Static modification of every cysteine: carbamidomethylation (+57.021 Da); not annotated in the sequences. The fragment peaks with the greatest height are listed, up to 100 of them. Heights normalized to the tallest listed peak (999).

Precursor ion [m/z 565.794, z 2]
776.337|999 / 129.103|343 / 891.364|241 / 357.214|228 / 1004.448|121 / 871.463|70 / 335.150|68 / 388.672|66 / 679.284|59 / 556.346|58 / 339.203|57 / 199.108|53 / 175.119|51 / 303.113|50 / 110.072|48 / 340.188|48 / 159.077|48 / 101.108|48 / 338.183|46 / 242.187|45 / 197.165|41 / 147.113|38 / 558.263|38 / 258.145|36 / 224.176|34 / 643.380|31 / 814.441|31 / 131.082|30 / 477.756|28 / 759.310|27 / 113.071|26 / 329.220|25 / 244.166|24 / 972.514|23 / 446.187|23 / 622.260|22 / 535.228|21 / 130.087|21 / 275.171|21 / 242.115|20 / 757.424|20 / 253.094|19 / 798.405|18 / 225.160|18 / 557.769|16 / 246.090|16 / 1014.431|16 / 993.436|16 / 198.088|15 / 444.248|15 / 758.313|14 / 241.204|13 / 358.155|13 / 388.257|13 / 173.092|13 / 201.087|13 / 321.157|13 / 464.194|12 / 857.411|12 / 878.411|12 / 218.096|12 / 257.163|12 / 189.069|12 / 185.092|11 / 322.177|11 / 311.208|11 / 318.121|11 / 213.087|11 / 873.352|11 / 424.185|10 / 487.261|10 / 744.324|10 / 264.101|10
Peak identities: y1 +K (147.113), y2 +Q (275.171), y3 +L (388.257), y5 +PA (556.346), y6 +S (643.380), y7 +N (757.424), y8 +G (814.441), y9 +G (871.463), y10 +T (972.514), b2 +AS (159.077), y1-H2O (129.103), y1-NH3 (130.087), y2-H2O (257.163), y2-NH3 (258.145), y10-H2O++ (477.756), b3-H2O (242.115), a2 (131.082), immonium K (101.108)
Top hit: ASTGGNSPALQK (prob. 90%)
Chemical formula: C46H79N15O18
Monoisotopic mass: 1129.5728 Da
Matched intensity: 24%
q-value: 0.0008
Taxon: Gallus gallus
Precursor neutral mass: 1129.573 Da
Order taken from the database: A1-S2, P8-A9

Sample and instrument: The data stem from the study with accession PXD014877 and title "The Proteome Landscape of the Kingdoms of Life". Proteolysis: trypsin. These are HCD spectra acquired on Q Exactive.